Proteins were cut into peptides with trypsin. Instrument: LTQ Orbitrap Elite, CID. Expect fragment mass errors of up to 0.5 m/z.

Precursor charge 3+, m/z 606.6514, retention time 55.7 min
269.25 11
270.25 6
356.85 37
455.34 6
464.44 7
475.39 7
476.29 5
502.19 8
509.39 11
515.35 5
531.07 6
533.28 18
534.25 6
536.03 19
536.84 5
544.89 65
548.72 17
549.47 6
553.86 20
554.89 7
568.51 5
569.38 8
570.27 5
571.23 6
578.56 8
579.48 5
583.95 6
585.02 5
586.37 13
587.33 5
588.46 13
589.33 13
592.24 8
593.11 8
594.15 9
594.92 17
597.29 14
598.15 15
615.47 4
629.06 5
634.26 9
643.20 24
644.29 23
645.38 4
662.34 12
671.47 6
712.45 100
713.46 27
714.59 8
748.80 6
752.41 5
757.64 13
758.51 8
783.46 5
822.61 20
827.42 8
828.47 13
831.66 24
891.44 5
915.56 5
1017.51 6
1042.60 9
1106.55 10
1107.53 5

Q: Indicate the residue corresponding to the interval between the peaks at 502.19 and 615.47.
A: A residue mass of 113.08, that of leucine or isoleucine (L/I), matches the observed gap of 113.28.

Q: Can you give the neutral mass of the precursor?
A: Subtract 1.00728 from the m/z and multiply the result by 3: 1816.932 Da.

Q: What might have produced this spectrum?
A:
1) GVFSNESGLGSAPIAAAAAK (0.99)

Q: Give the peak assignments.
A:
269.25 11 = unknown
270.25 6 = unknown
356.85 37 = y8^2+
455.34 6 = unknown
464.44 7 = y11^2+
475.39 7 = unknown
476.29 5 = unknown
502.19 8 = y6
509.39 11 = b11-H2O^2+
515.35 5 = unknown
531.07 6 = unknown
533.28 18 = unknown
534.25 6 = unknown
536.03 19 = unknown
536.84 5 = unknown
544.89 65 = b12-H2O^2+
548.72 17 = unknown
549.47 6 = unknown
553.86 20 = b12^2+
554.89 7 = unknown
568.51 5 = unknown
569.38 8 = unknown
570.27 5 = unknown
571.23 6 = unknown
578.56 8 = unknown
579.48 5 = unknown
583.95 6 = unknown
585.02 5 = unknown
586.37 13 = unknown
587.33 5 = unknown
588.46 13 = unknown
589.33 13 = unknown
592.24 8 = unknown
593.11 8 = unknown
594.15 9 = unknown
594.92 17 = unknown
597.29 14 = y7-H2O
598.15 15 = unknown
615.47 4 = y7
629.06 5 = unknown
634.26 9 = b6
643.20 24 = unknown
644.29 23 = unknown
645.38 4 = unknown
662.34 12 = unknown
671.47 6 = unknown
712.45 100 = y8
713.46 27 = y8 13C
714.59 8 = unknown
748.80 6 = unknown
752.41 5 = unknown
757.64 13 = unknown
758.51 8 = unknown
783.46 5 = y9
822.61 20 = y18-H2O^2+
827.42 8 = unknown
828.47 13 = unknown
831.66 24 = y18^2+
891.44 5 = b9
915.56 5 = unknown
1017.51 6 = b11-H2O
1042.60 9 = unknown
1106.55 10 = b12
1107.53 5 = b12 13C